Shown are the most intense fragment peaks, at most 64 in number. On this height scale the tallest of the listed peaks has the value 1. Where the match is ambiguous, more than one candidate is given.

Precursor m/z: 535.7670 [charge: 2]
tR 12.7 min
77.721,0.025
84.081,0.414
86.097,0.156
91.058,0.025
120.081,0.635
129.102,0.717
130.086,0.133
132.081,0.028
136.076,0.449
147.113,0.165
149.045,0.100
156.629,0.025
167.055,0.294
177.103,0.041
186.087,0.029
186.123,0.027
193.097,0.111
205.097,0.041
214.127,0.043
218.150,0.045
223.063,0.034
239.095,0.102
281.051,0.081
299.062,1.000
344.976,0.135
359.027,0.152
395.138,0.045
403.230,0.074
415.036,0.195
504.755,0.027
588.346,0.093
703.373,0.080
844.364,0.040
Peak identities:
147.113	y1 +K
218.150	y2 +A
403.230	y4 +GQ
588.346	y6 +GK
703.373	y7 +D
205.097	b2 +FG
129.102	y1-H2O
130.086	y1-NH3
177.103	a2
84.081	immonium K-NH3
120.081	immonium F
136.076	immonium Y
Peptide: FGYDGKGQAK
Estimated confidence: very high
PTMs: none; Chemical formula: C48H71N13O15; Share of listed intensity explained: 52%; Bonds covered: 6 of 9; From protein: N5-carboxyaminoimidazole ribonucleotide synthase (purK, N0B641); Residues: 156-165; Residues the ladder does not order: F1-G2, G5-K6, G7-Q8

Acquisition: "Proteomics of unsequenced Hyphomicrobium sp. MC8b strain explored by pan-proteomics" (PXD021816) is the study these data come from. Taxonomy: Hyphomicrobium sp. MC8b. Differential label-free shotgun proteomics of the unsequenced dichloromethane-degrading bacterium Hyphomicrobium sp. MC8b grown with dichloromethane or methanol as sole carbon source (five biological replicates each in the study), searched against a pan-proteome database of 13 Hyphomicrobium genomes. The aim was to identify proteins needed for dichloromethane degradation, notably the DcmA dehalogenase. Experimental condition: strain: MC8b; material: cells; medium: mineral minimal medium; time: exponential phase; genome: PRJEB40967. Digestion protease: trypsin. Instrument | Q Exactive HF.